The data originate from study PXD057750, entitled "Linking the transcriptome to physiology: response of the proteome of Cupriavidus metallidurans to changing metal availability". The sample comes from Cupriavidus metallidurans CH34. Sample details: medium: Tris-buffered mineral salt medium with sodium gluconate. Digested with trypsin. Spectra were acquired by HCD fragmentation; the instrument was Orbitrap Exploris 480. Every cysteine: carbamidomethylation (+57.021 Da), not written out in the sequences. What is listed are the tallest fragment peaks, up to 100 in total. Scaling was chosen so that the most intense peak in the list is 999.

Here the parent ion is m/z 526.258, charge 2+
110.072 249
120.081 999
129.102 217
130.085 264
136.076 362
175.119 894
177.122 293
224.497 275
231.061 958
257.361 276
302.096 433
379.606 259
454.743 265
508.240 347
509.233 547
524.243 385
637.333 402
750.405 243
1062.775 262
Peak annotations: y1+ 175.119; y4+ 524.243; y5+ 637.333; y6+ 750.405; b2+ 231.061; b3+ 302.096; immonium Y 136.076
Proposed peptide: DDALLYGER, confident, 99%
Mods: none | Formula: C45H70N12O17 | Monoisotopic mass: 1050.4982 Da | Organism: Cupriavidus metallidurans | Observed mass: 1050.501 Da | Cleavage: one end was not made by the enzyme | Residues the ladder does not order: Y6-E8